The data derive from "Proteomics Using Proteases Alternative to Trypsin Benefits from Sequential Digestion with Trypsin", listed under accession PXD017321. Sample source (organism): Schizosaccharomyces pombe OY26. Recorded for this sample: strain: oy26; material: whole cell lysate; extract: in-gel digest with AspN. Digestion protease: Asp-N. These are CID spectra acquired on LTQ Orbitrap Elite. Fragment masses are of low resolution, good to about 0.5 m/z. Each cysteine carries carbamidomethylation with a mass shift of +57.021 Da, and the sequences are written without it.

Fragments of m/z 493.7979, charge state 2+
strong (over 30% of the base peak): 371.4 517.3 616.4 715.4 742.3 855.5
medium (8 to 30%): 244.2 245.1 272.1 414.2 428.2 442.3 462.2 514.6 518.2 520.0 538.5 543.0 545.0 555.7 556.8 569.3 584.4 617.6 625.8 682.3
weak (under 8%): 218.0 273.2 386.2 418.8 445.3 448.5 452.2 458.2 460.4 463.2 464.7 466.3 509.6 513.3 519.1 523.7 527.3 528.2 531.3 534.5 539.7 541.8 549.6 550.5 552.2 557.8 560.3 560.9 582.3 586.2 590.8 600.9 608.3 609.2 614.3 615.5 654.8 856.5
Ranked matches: {"DGVVVGSKII": "99%"}
Elemental formula: C44H79N11O14
Calculated mass: 985.5808 Da
Explained intensity: 49%
Protein's organism: Schizosaccharomyces pombe
Precursor neutral mass: 985.581 Da
Order taken from the database: D1-V3
Ions assigned: a3 = 244.2; y2 = 245.1; b3 = 272.1; y4-H2O or a5 = 442.3; b5-H2O = 452.2; y5 = 517.3; y5 M+1 = 518.2; b6 = 527.3; b7 = 614.3; y6 = 616.4; y6 M+1 = 617.6; y7 = 715.4; b8 = 742.3; b9 = 855.5; b9 M+1 = 856.5